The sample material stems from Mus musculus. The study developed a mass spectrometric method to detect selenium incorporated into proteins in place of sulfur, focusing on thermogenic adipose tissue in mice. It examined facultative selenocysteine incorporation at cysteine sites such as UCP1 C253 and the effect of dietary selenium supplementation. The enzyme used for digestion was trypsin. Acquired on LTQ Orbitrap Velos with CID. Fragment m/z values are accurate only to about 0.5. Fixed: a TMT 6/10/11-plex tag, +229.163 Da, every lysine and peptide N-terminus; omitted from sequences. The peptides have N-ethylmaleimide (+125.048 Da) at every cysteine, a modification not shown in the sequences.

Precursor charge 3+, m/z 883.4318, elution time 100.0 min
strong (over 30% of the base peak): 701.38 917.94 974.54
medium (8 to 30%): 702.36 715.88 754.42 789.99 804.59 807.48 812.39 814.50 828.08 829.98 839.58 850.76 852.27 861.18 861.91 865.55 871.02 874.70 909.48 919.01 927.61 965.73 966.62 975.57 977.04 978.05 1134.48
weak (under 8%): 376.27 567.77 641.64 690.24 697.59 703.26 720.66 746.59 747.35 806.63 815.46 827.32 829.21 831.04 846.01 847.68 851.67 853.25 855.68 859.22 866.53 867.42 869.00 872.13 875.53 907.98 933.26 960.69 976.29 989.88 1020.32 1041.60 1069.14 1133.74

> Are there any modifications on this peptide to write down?
No, none.

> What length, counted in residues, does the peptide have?
Peptide length = 16 residues.

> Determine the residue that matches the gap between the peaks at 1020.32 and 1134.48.
That is a gap of 114.16, so it matches asparagine (N) (residue mass 114.04).

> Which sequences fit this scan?
CHFDYNPFNDNLIPCK
Conf.: 0.99

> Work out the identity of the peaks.
y1 at 376.27, b6²⁺ at 567.77, y3 at 701.38, y3+i at 702.36, b10²⁺ at 804.59, y4 at 814.50, y4+i at 815.46, b11²⁺ at 861.18, b12²⁺ at 917.94, y5 at 927.61, b13-H2O²⁺ at 965.73, b13²⁺ at 974.54, b5 at 1020.32, y6 at 1041.60, b6 at 1134.48

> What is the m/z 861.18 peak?
The peak at m/z 861.18 is the ion b11²⁺, which here means the first 11 residues (CHFDYNPFNDN), charge 2+.

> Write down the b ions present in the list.
b5, b6, b10, b11, b12 and b13.